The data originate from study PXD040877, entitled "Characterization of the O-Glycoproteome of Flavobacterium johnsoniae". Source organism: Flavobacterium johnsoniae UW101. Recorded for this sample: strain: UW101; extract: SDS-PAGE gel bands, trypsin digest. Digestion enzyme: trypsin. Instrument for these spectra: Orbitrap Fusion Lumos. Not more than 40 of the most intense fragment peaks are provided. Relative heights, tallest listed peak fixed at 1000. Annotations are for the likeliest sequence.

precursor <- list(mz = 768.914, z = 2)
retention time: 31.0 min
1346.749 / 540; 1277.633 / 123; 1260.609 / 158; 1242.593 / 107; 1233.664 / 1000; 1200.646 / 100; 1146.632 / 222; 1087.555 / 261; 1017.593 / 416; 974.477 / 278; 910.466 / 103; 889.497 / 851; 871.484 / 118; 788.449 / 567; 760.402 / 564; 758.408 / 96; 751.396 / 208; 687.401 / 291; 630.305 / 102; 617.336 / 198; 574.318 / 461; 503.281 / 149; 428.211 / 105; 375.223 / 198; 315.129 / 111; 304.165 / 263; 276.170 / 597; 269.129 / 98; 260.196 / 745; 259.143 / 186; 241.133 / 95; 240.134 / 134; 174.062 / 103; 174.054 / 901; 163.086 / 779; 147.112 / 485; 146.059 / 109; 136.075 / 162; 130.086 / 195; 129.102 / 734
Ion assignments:
y1-H2O+ 129.102
y1-NH3+ 130.086
y1+ 147.112
a1+ 163.086
y2+ 260.196
a2+ 276.170
b2+ 304.165
int AQD 315.129
y3+ 375.223
int LAQD 428.211
y4+ 503.281
y5+ 574.318
y11++ 617.336
y6+ 687.401
parent-NH3++ 760.402
y7+ 788.449
y8-H2O+ 871.484
y8+ 889.497
y9+ 1017.593
y10+ 1146.632
y11+ 1233.664
b11-NH3+ 1260.609
b11+ 1277.633
y12+ 1346.749
Peptide candidates:
* W(kyn)LSEKTTLAQDIK (0.90)
Modified residues: oxidation to kynurenine on W1 | Theoretical neutral mass: 1535.8195 Da | Intensity explained: 76% | Cleavages seen: 12 of 12 | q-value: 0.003 | From protein: cytochrome-c oxidase (Fjoh_1640, A5FJE3) | Protein positions: 341-353 | Taxon: Flavobacterium johnsoniae | Neutral mass: 1535.813 Da | Residues whose order the peaks leave open: none